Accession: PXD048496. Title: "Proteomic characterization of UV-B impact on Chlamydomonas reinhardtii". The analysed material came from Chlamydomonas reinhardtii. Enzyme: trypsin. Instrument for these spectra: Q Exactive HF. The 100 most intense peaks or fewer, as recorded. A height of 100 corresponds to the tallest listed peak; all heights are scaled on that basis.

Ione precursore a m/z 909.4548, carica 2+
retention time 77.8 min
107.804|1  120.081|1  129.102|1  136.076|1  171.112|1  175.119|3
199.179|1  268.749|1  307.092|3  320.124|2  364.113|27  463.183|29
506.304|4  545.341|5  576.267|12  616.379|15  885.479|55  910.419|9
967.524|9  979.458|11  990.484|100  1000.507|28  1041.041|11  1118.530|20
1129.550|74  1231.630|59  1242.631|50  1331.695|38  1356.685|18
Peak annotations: 175.119 y1 | 545.341 y5 | 616.379 y6 | 885.479 y9 | 1000.507 y10 | 1129.550 y11 | 1242.631 y12 | 307.092 b2 | 364.113 b3 | 463.183 b4 | 576.267 b5 | 136.076 Y immonium
Interpretation: [Formyl]-DYGVLIEDGPDAGVTLR [80%]
Observed mass: 1816.895 Da